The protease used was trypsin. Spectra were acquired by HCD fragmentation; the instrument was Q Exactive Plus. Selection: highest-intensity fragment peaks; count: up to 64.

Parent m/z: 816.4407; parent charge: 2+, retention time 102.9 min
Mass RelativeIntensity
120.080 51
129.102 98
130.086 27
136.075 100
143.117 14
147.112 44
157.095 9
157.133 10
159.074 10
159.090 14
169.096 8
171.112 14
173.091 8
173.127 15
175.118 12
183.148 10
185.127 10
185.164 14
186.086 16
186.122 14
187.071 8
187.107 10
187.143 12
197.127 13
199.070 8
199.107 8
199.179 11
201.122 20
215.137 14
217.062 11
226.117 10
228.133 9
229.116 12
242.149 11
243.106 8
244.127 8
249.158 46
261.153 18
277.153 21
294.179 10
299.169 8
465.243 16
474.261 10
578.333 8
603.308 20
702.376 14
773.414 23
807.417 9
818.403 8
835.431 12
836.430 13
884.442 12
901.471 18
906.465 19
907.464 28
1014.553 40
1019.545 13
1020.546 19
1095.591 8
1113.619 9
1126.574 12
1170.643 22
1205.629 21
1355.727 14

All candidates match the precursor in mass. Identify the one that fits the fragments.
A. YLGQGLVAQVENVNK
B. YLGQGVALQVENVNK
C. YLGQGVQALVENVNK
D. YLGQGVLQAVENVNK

D, namely YLGQGVLQAVENVNK. Ion types: b and y; matched: 10 for A, 10 for B, 10 for C and 12 for D.

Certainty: almost certain, 99%
Assigned peaks:
y1-H2O	129.102
y1-NH3	130.086
Y immonium	136.075
y1	147.112
internal GQG	243.106
y2-NH3	244.127
a2	249.158
y2	261.153
b2	277.153
internal LGQ	299.169
y4	474.261
y5	603.308
y6	702.376
y7	773.414
y8-NH3	884.442
y8	901.471
y9	1014.553
y10	1113.619
y11	1170.643
y13	1355.727